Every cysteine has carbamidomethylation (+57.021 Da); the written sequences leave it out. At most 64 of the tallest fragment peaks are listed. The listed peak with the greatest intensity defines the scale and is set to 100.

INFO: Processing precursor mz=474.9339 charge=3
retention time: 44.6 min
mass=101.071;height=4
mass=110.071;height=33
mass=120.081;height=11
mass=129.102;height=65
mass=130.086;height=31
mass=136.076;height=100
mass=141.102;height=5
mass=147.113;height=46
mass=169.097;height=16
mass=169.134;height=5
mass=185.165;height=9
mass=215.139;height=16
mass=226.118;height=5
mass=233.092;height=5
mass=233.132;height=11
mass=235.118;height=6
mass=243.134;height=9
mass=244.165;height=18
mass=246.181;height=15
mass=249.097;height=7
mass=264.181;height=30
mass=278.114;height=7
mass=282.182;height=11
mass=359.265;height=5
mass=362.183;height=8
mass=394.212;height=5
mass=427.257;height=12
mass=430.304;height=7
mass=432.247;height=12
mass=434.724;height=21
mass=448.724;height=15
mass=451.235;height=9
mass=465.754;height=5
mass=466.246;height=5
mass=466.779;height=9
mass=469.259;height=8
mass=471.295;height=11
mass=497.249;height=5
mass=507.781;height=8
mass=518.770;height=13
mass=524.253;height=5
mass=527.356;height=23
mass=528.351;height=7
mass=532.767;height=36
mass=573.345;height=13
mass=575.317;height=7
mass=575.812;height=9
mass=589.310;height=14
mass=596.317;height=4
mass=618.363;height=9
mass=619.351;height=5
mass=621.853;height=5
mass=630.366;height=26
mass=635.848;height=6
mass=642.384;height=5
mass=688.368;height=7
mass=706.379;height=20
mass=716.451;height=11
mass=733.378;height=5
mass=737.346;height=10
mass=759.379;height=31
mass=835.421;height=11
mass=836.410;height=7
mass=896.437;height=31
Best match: YNIRPDHPAIVK
Estimated probability: 99%
Competing matches: none close
Calculated monoisotopic mass: 1421.7779 Da | Precursor error: +1.4 ppm | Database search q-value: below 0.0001 | Neutral mass: 1421.780 Da
Fragment ions:
136.076	imm. Y
129.102	y1-H2O
147.113	y1
532.767	b9 2+
110.071	imm. H
896.437	b7
759.379	b6
130.086	y1-NH3
264.181	y5 2+
630.366	y11 2+
527.356	y5
169.097	int(PA)
246.181	y2
448.724	b7 2+
589.310	b10 2+
573.345	y10 2+
282.182	int(PAI)
469.259	precursor-NH3 3+
430.304	y4
278.114	b2
235.118	int(HP)
524.253	b9-NH3 2+
497.249	b8 2+
621.853	y11-NH3 2+
141.102	int(PA-CO)
359.265	y3

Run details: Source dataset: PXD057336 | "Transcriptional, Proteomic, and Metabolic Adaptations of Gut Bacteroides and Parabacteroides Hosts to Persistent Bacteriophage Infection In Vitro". Proteins were proteolysed with trypsin. The peptide ions were fragmented by HCD; the mass spectrometer was Orbitrap Exploris 480.